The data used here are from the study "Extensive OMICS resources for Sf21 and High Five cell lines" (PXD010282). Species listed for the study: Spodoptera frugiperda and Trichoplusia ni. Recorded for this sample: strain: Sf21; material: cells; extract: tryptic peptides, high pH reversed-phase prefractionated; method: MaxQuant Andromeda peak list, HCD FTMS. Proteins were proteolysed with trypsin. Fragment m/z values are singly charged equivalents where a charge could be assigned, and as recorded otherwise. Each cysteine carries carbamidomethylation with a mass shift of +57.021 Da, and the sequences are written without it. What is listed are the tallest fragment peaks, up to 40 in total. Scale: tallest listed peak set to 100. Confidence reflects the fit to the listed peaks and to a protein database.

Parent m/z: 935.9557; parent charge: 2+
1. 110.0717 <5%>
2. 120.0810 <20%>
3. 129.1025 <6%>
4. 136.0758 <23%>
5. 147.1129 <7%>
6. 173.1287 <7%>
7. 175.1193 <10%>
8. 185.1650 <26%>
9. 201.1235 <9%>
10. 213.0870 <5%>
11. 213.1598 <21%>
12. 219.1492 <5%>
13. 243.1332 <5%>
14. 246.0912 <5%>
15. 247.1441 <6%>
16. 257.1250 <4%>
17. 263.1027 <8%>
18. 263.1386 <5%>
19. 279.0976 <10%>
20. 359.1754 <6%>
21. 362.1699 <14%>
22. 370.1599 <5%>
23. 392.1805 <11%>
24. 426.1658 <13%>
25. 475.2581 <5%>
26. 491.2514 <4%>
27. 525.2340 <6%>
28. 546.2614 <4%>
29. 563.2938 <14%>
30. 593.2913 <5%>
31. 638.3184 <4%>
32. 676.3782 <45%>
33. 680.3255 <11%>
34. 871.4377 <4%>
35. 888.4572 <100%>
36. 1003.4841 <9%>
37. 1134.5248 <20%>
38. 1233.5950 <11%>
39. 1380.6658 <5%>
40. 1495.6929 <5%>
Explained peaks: 175.12 [y1] | 563.29 [y5] | 676.38 [y6] | 888.46 [y8] | 1003.48 [y9] | 1134.52 [y10] | 1233.60 [y11] | 1380.67 [y12] | 1495.69 [y13] | 213.16 [b2] | 491.25 [b4] | 638.32 [b5] | 871.44 [y8-NH3] | 185.17 [a2] | 213.09 [int. DP] | 219.15 [int. FV-CO] | 247.14 [int. FV] | 263.10 [int. DF] | 279.10 [int. YD] | 362.17 [int. DFV] | 392.18 [int. LYD] | 426.17 [int. YDF] | 525.23 [int. YDFV] | 120.08 [immonium F] | 136.08 [immonium Y]
Proposed peptide: VLYDFVMDPDIGPYAR
Confidence in the match: high
Alternatives: none
Elemental formula: C87H127N19O25S | Calculated monoisotopic mass: 1869.8971 Da | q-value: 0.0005 | Neutral mass: 1869.897 Da | Residues whose order the peaks leave open: V1-L2, P9-D10, G12-A15